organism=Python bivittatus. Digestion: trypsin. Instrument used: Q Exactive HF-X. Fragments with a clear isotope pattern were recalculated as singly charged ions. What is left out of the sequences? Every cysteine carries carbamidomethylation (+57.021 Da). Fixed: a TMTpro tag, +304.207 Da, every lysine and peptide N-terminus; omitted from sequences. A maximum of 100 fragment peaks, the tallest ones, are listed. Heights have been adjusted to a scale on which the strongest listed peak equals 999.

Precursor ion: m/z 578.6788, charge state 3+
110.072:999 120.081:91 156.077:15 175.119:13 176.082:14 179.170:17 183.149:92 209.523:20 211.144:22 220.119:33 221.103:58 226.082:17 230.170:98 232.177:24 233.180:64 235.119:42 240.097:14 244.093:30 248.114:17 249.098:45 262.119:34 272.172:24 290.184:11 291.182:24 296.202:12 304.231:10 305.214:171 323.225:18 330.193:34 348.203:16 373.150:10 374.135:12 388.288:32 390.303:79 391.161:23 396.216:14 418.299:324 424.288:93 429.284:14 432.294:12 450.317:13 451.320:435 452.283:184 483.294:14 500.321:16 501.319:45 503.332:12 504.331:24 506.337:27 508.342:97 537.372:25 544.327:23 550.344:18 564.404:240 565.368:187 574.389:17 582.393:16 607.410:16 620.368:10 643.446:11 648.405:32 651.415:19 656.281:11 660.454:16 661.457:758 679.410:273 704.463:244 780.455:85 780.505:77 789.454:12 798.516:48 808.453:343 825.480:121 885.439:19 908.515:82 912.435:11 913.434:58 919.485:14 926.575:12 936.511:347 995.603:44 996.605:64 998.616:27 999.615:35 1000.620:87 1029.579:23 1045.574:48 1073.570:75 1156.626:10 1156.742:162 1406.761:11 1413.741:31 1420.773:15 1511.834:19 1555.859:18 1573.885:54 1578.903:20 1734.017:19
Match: LFNEQHPLK [almost certain]
Mods: only the fixed ones; Molecular formula: C68[13C]14H130N16[15N]4O20; Theoretical neutral mass: 1733.0121 Da; Bonds covered: 8 of 8; Protein's organism: Python bivittatus; Precursor neutral mass: 1733.015 Da; Residues the ladder does not order: none
Fragment annotation:
imm(H): 110.072
imm(F): 120.081
internal PL-CO: 183.149
internal PL: 211.144
internal NE-H2O: 226.082
internal HP: 235.119
internal NE: 244.093
internal FN: 262.119
tag ion: 305.214
internal HPL: 348.203
internal FNE-H2O: 373.150
a1+: 390.303
internal FNE: 391.161
b1+: 418.299
y1+: 451.320
a2+: 537.372
y2+: 564.404
b2+: 565.368
y3-H2O+: 643.446
a3+: 651.415
y3+: 661.457
b3+: 679.410
a4+: 780.455
y4-H2O+: 780.505
y4+: 798.516
b4+: 808.453
a5+: 908.515
b5-NH3+: 919.485
y5+: 926.575
b5+: 936.511
a6+: 1045.574
b6+: 1073.570
prec+: 1734.017